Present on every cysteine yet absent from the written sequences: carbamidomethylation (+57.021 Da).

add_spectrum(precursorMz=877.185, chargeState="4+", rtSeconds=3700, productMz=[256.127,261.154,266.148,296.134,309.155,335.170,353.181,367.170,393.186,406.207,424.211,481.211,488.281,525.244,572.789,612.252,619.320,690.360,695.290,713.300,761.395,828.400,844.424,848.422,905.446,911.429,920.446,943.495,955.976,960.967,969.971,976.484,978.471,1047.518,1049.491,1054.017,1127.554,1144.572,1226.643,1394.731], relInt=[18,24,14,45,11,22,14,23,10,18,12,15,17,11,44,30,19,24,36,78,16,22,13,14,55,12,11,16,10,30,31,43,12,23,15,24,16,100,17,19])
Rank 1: SHAAGGMTPPAALTPSHAPSVPAPSAPAAGSAAMNINK (99%)
Modified residues: none | Theoretical neutral mass: 3504.7242 Da | Explained intensity: 83% | Bonds covered: 20 of 37 | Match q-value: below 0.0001 | Organism: Nitrospira moscoviensis | Neutral mass: 3504.711 Da | Residues whose order the peaks leave open: S1-A3, P9-A12, L13-A18, P19-S20, P22-A23, P24-A26, N35-I36, N37-K38
Matched peaks:
m/z 256.127: internal APS
m/z 261.154: y2
m/z 266.148: internal PPA
m/z 296.134: b3
m/z 353.181: internal PAPS
m/z 367.170: b4
m/z 393.186: internal PSHA
m/z 481.211: b6
m/z 488.281: y4
m/z 525.244: b12(2+)
m/z 572.789: y12(2+)
m/z 612.252: b7
m/z 619.320: y5
m/z 690.360: y6
m/z 695.290: b8-H2O
m/z 713.300: b8
m/z 761.395: y7
m/z 828.400: b18(2+)
m/z 848.422: y8
m/z 905.446: y9
m/z 911.429: b20-H2O(2+)
m/z 920.446: b20(2+)
m/z 960.967: b21-H2O(2+)
m/z 969.971: b21(2+)
m/z 976.484: y10
m/z 1047.518: y11
m/z 1054.017: b23(2+)
m/z 1127.554: y12-NH3
m/z 1144.572: y12

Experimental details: Species of origin: Nitrospira moscoviensis. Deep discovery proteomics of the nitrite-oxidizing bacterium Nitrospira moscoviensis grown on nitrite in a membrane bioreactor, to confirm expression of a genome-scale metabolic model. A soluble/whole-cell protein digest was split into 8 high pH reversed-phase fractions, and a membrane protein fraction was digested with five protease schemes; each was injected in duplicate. Sample conditions: run type: fraction series; strain: M-1; genome: NZ_CP011801.1; material: cells; medium: NOB mineral salts medium with nitrite; setting: membrane bioreactor, steady state; extract: soluble protein fraction, high pH reversed-phase fractionated; fraction: high pH fraction 8. The peptides come from proteins digested with trypsin. The instrument in this experiment was Q Exactive.